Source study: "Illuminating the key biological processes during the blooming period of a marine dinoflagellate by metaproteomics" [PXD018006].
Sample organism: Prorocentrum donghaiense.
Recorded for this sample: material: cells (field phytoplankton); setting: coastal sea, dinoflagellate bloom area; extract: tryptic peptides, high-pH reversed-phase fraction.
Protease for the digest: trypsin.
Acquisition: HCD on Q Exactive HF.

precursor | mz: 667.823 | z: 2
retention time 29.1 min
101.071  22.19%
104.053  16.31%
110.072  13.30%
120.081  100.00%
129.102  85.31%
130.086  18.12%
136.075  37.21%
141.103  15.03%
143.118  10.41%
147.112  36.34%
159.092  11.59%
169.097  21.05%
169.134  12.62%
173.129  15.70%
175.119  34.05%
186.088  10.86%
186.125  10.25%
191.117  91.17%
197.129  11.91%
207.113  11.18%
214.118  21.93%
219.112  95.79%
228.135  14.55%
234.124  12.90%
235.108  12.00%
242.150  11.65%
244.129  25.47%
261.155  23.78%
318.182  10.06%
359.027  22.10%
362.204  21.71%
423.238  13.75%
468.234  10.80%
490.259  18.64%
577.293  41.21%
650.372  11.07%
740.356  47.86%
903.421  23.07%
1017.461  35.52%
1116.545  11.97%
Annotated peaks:
- 120.081: imm. F
- 129.102: y1-H2O+
- 130.086: y1-NH3+
- 136.075: imm. Y
- 147.112: y1+
- 186.125: y2-H2O+
- 191.117: a2+
- 214.118: int VN
- 219.112: b2+
- 244.129: y3-NH3+
- 261.155: y3+
- 318.182: b3+
- 362.204: y4+
- 490.259: y6+
- 577.293: y7+
- 740.356: y8+
- 903.421: y9+
- 1017.461: y10+
Candidates:
1) AFVNYYSGATGGK [0.99]
Modified residues: none; Monoisotopic mass: 1333.6303 Da; Share of listed intensity explained: 69%; Bonds covered: 9 of 12; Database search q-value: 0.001; Neutral mass: 1333.631 Da